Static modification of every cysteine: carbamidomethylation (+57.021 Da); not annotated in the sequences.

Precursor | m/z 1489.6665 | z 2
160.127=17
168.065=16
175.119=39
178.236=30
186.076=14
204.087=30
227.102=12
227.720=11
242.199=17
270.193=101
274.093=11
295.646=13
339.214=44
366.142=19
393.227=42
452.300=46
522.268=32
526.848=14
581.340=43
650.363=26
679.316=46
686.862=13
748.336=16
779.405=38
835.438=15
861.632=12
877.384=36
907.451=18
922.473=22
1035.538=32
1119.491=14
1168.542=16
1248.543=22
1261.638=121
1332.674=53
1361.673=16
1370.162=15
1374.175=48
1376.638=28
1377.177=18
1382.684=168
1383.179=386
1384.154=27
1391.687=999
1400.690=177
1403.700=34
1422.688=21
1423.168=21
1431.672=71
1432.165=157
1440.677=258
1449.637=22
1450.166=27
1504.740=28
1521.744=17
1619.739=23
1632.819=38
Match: RLS[Phospho]LES[Phospho]EGANEGATAAPELSALEEAFR, 99%
Modifications: phosphorylation on S3 and phosphorylation on S6 | Elemental formula: C119H194N34O51P2 | Calculated mass: 2977.3107 Da | Mass error: +2.6 ppm | Matched intensity: 31% | Bond coverage: 13 of 26 | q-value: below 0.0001 | Taxon: Mus musculus | Measured neutral mass: 2977.318 Da | Order not shown by the fragments: R1-L2, S3-E5, S6-E11, G12-A13, P17-E18, A21-E23, A25-F26
Identified fragments: 175.119: y1 | 242.199: a2 | 270.193: b2 | 339.214: b3-H3PO4 | 393.227: y3 | 452.300: b4-H3PO4 | 522.268: y4 | 581.340: b5-H3PO4 | 679.316: b5 | 748.336: b6-H3PO4 | 779.405: y15-H2O++ | 835.438: y7 | 877.384: b7-H3PO4 | 922.473: y8 | 1035.538: y9 | 1119.491: b10-H3PO4 | 1248.543: b11-H3PO4 | 1261.638: y11 | 1332.674: y12 | 1403.700: y13 | 1440.677: precursor-H3PO4++ | 1504.740: y14 | 1632.819: y16

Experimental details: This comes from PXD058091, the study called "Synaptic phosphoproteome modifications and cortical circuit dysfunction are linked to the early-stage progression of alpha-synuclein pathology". Sample source (organism): Mus musculus. Conditions of this sample: strain: C57; material: sensorimotor cortex homogenate; treatment: monomeric alpha-synuclein (control); time: 3 months post-injection; extract: phosphopeptide enrichment (PolyMAC). Proteins were subjected to digestion with trypsin. Spectra were recorded on Orbitrap Fusion Lumos using HCD fragmentation.